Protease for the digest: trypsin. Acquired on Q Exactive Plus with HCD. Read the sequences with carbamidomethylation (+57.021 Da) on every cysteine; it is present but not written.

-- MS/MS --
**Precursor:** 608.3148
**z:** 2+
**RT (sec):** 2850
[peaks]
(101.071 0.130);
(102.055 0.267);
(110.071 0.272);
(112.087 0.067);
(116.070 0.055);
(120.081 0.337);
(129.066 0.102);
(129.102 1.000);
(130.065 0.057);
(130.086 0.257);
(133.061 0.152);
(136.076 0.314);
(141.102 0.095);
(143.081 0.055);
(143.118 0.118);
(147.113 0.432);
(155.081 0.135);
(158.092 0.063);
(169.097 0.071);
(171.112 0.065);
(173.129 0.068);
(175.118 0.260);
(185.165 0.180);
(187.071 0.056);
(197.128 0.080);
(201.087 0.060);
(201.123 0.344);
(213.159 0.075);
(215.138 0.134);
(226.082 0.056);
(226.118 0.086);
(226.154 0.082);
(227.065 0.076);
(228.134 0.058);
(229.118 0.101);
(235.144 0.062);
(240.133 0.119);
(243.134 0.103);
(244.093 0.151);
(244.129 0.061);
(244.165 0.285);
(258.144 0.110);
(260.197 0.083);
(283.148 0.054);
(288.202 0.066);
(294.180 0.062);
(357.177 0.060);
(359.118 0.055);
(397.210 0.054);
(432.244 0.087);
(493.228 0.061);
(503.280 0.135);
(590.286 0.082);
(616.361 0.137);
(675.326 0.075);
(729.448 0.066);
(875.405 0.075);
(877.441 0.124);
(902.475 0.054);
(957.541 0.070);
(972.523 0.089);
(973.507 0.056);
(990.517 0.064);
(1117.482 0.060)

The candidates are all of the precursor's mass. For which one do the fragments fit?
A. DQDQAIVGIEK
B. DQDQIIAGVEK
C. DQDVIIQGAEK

B

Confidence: 99%
Matched peaks: 147.113 = y1, 432.244 = y4, 503.280 = y5, 616.361 = y6, 729.448 = y7, 972.523 = y9, 244.093 = b2, 359.118 = b3, 129.102 = y1-H2O, 130.086 = y1-NH3, 258.144 = y2-H2O, 226.082 = b2-H2O, 227.065 = b2-NH3, 101.071 = Q immonium, 102.055 = E immonium